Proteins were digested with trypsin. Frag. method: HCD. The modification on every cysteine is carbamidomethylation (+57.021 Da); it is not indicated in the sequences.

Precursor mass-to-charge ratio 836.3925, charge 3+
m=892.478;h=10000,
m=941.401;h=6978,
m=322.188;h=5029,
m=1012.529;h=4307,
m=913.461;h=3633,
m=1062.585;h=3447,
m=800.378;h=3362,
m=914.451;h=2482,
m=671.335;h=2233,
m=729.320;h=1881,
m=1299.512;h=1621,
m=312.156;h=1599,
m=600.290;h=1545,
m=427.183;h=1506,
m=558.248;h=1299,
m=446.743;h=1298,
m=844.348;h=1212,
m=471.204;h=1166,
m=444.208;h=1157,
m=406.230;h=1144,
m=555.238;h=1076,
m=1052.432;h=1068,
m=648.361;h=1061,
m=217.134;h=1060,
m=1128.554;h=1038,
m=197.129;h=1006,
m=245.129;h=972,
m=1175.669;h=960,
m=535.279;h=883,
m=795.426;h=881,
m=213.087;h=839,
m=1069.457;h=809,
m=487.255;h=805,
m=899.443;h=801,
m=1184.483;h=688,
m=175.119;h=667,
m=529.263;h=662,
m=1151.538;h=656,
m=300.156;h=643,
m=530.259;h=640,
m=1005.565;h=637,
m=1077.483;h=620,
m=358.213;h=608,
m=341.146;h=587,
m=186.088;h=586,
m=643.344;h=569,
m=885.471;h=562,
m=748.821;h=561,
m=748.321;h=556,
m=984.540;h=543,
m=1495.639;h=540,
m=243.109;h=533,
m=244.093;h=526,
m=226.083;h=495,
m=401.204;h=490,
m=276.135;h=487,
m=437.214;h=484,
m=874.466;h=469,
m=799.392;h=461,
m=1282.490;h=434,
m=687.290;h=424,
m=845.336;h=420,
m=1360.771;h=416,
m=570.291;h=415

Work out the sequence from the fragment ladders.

Precursor m/z 836.3925 at 3+ works out to 2506.156 Da neutral mass.

Here is the y series, read from the C-terminus and starting from water plus a proton (19.018):
y1 175.119: +156.101 = R
y2 322.188: +147.069 = F
y3 437.214: +115.026 = D
y5 729.320: +292.106 = tentatively E + Y, order unknown
y6 844.348: +115.028 = D
y7 941.401: +97.053 = P
y8 1069.457: +128.056 = Q
y9 1184.483: +115.026 = D
y10 1299.512: +115.029 = D
y12 1495.639: +196.127 = tentatively P + V, order unknown
Final y -> MH+: 1011.52 = residues left unassigned

The b series goes from the N-terminus, and its starting value is a proton (1.007):
b(n) 558.248: +557.241 = residues left unassigned
b(n) 671.335: +113.087 = L/I
b(n) 800.378: +129.043 = E
b(n) 913.461: +113.083 = L/I
b(n) 1012.529: +99.068 = V

These singly charged ions give only part of the sequence: <557.241>LELV<196.127>DDQPD<292.106>DFR. L stands for leucine or isoleucine, which have the same mass.

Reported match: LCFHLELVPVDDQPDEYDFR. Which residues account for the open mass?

557.241 Da is LC[Carbamidomethyl]FH, whose residues add up to 557.242.
196.127 Da is PV, whose residues add up to 196.121.
292.106 Da is EY, whose residues add up to 292.106.
Its calculated mass is 2506.147 Da, and the precursor gives 2506.156.

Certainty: 0.99
Peaks accounted for:
175.119,y1
197.129,int(VP)
213.087,int(PD)
244.093,int(DQ)
312.156,int(PVD)
322.188,y2
341.146,int(DQP)
427.183,int(PVDD)
437.214,y3
471.204,y7²⁺
530.259,a4
555.238,int(PVDDQ)
558.248,b4
671.335,b5
729.320,y5
748.321,y12²⁺
748.821,y12²⁺ iso1
800.378,b6
844.348,y6
885.471,a7
913.461,b7
941.401,y7
984.540,a8
1012.529,b8
1052.432,y8-NH3
1069.457,y8
1184.483,y9
1282.490,y10-NH3
1299.512,y10
1495.639,y12
Apparently also in the isolation window: AVETQAAQDYAGQLGIPFLETSAK (3+, m/z 836.76): b3 300.156, b4 401.204, y4 406.230, b5 529.263, y6 648.361, y7 795.426, b8 799.392, y8 892.478, y9 1005.565, y10 1062.585, b10 1077.483, y11 1175.669